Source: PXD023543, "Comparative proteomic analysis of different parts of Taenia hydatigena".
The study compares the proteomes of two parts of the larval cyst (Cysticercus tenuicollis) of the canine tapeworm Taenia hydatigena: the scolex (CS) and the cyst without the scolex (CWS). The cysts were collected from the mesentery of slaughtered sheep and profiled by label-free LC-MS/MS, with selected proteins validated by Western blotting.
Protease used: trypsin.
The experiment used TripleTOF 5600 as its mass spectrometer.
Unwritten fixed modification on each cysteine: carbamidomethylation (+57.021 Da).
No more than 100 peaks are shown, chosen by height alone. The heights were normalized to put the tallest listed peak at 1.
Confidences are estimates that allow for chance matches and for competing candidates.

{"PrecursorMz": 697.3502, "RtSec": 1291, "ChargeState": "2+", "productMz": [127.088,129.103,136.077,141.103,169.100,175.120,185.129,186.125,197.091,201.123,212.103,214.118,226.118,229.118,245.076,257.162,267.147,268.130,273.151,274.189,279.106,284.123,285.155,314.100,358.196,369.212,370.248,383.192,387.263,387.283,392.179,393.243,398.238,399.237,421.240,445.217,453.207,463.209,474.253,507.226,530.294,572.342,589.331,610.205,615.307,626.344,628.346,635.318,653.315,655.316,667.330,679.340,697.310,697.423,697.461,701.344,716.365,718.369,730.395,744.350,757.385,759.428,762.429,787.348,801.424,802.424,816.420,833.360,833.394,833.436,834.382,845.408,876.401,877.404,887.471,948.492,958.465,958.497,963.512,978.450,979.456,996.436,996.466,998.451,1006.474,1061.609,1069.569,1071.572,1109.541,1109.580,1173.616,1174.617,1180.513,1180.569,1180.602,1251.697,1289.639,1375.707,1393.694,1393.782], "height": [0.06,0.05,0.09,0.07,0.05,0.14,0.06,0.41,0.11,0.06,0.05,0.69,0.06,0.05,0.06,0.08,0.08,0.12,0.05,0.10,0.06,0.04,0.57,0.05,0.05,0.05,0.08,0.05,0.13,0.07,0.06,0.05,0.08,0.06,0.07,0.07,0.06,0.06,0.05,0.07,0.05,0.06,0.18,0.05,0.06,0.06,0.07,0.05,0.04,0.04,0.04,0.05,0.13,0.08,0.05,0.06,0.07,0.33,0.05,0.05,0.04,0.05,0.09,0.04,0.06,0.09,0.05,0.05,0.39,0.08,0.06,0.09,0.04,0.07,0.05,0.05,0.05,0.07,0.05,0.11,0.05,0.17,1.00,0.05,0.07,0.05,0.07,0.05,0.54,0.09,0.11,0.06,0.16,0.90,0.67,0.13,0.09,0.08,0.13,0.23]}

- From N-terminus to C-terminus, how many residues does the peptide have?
  Length: 12 residues.

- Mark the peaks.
  136.077 = immonium Y | 175.120 = y1 | 185.129 = int(AI) | 186.125 = a2 | 197.091 = b2-NH3 | 201.123 = int(DL-CO) | 214.118 = b2 | 229.118 = int(DL) | 245.076 = int(DE) | 257.162 = a3 | 267.147 = b3-H2O | 268.130 = b3-NH3 | 274.189 = y2 | 285.155 = b3 | 370.248 = y3-NH3 | 387.263 = y3 | 392.179 = int(IYD) | 398.238 = b4 | 589.331 = y5 | 701.344 = y6-NH3 | 718.369 = y6 | 787.348 = b7-H2O | 833.394 = y7 | 978.450 = y8-H2O | 979.456 = y8-H2O iso1 | 996.466 = y8 | 1109.541 = y9 | 1180.569 = y10 | 1393.694 = prec

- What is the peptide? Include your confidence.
  NVAIYDESDLVR
Confidence in the match: 0.99

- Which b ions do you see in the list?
  b2, b3 and b4.

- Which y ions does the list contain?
  y1, y2, y3, y5, y6, y7, y8, y9 and y10.

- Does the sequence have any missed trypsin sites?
  No.

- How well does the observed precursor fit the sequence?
  Taking 697.3515 as the calculated m/z, the error equals -1.9 ppm.